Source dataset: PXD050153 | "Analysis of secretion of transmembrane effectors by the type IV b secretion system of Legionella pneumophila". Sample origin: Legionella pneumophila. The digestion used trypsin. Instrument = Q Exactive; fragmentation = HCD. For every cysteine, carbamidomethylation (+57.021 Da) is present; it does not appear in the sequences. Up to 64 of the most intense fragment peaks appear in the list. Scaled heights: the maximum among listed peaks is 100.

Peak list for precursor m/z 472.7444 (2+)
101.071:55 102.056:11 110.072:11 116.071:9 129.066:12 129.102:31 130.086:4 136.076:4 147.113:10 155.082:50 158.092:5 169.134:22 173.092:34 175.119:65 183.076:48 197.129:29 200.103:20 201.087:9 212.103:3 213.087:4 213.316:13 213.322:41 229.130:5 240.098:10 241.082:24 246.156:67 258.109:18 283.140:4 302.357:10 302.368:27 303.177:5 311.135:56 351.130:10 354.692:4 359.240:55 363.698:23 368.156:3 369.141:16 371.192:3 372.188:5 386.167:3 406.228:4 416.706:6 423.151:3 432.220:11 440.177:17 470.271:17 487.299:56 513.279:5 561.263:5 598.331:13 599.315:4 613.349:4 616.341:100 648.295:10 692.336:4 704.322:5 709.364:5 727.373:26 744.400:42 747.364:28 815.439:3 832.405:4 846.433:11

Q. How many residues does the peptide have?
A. Residue count: 8.

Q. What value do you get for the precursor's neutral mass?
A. Evaluating 2 × (m/z − 1.00728) gives 943.474 Da.

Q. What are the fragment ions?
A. immonium Q = 101.071, a1 = 102.056, y1-NH3 = 158.092, a2 = 173.092, y1 = 175.119, b2-H2O = 183.076, AQ internal = 200.103, b2 = 201.087, y2-NH3 = 229.130, QE-H2O internal = 240.098, y2 = 246.156, QE internal = 258.109, b3-H2O = 311.135, y3 = 359.240, y6-H2O^2 = 363.698, QEQ-H2O internal = 368.156, EQL internal = 371.192, QEQ internal = 386.167, b4-H2O = 440.177, y4-NH3 = 470.271, y4 = 487.299, y5-H2O = 598.331, y5-NH3 = 599.315, y5 = 616.341, y6-NH3 = 727.373, y6 = 744.400, y7 = 815.439

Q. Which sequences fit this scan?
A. EAQEQLAR (0.99)

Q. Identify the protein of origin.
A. TolC family outer membrane protein (JBK99_12875, A0A378KD96), residues 400 to 407; the same sequence is also encoded elsewhere (other genes: 3).

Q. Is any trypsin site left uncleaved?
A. No site was missed.

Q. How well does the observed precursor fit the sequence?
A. The mass error is +2.1 ppm, as the calculated m/z is 472.7434.